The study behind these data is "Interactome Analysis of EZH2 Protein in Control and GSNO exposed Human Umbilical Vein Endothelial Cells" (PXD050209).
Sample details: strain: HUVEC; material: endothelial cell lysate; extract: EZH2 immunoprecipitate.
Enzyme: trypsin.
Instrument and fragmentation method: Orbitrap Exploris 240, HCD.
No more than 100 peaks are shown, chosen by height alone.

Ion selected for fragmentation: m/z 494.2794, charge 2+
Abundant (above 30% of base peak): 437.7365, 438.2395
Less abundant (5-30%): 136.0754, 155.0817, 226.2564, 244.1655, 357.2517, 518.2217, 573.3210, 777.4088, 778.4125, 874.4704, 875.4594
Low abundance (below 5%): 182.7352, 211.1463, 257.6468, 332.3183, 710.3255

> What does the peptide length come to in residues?
9 residues long.

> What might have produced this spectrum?
IPGFTDLPK
Probability: 99%
Competing matches: none in contention

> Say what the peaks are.
m/z 244.1655: y2
m/z 357.2517: y3
m/z 573.3210: y5
m/z 777.4088: y7
m/z 874.4704: y8
m/z 437.7365: y8^2
m/z 211.1463: b2
m/z 155.0817: internal-PG
m/z 518.2217: internal-PGFTD
m/z 438.2395: y8^2+i
m/z 778.4125: y7+i

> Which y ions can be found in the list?
y2, y3, y5, y7 and y8.